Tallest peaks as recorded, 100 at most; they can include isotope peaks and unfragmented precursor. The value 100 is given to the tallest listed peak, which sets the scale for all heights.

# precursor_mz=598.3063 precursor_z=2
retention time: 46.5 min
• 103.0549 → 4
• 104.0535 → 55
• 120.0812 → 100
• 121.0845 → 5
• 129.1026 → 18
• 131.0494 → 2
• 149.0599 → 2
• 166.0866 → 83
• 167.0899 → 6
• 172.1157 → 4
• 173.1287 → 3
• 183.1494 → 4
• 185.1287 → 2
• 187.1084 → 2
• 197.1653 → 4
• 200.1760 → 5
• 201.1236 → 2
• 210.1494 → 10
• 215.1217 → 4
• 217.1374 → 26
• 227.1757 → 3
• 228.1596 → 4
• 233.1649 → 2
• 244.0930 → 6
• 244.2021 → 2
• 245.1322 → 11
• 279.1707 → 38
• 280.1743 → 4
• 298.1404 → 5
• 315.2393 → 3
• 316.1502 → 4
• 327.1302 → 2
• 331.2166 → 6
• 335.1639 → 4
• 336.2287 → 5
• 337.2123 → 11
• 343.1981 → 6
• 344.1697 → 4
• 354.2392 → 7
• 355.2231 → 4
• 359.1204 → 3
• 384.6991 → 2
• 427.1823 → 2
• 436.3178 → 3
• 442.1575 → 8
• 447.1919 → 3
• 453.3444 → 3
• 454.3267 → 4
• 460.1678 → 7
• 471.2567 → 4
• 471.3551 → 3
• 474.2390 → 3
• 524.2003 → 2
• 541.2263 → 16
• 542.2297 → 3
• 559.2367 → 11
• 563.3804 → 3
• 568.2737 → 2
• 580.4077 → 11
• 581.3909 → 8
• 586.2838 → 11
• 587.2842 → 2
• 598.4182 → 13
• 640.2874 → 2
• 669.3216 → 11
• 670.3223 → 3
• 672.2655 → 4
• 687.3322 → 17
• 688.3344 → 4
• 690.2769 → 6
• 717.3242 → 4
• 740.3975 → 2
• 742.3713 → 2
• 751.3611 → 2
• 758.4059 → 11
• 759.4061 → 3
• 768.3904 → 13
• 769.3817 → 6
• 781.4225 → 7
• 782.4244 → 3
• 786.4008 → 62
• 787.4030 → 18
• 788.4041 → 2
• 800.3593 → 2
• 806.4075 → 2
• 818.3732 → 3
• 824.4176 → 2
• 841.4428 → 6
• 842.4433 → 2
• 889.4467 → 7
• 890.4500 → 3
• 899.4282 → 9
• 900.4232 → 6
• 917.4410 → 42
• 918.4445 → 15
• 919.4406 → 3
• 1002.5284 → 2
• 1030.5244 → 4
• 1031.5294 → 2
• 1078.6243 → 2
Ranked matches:
1. KVDQDTVMLF [0.99]
Formula: C53H86N12O17S; Calculated monoisotopic mass: 1194.5955 Da; Mass error: +2.2 ppm; Intensity explained: 71%; Backbone bonds with an ion: 7 of 9; Neutral mass: 1194.598 Da; Stretches of unproven order: K1-D3
Annotated peaks:
| m/z | ion |
|---|---|
| 104.0535 | Imm-M |
| 120.0812 | Imm-F |
| 121.0845 | Imm-F 13C |
| 166.0866 | y1 |
| 167.0899 | y1 13C |
| 173.1287 | internal TV-CO |
| 200.1760 | a2 |
| 201.1236 | internal TV |
| 217.1374 | internal ML-CO |
| 244.0930 | internal DQ |
| 245.1322 | internal ML |
| 279.1707 | y2 |
| 280.1743 | y2 13C |
| 298.1404 | internal DTV-H2O |
| 316.1502 | internal DTV |
| 335.1639 | b6-H2O++ |
| 343.1981 | b3 |
| 344.1697 | b6++ |
| 359.1204 | internal DQD |
| 384.6991 | b7-H2O++ |
| 447.1919 | internal DTVM |
| 460.1678 | internal DQDT |
| 471.2567 | b4 |
| 568.2737 | b5-H2O |
| 586.2838 | b5 |
| 587.2842 | b5 13C |
| 669.3216 | b6-H2O |
| 670.3223 | b6-H2O 13C |
| 687.3322 | b6 |
| 688.3344 | b6 13C |
| 758.4059 | a7 |
| 759.4061 | a7 13C |
| 768.3904 | b7-H2O |
| 786.4008 | b7 |
| 787.4030 | b7 13C |
| 788.4041 | b7 13C2 |
| 889.4467 | a8 |
| 890.4500 | a8 13C |
| 899.4282 | b8-H2O |
| 917.4410 | b8 |
| 918.4445 | b8 13C |
| 919.4406 | b8 13C2 |
| 1002.5284 | a9 |
| 1030.5244 | b9 |
| 1031.5294 | b9 13C |

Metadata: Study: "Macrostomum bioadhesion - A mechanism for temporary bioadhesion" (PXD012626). The sample material stems from Macrostomum lignano. Recorded for this sample: strain: DV1; material: tail tissue; extract: deglycosylated. Proteolysis was carried out with Lys-N. Peptides were fragmented with HCD and the spectra were recorded on Q Exactive.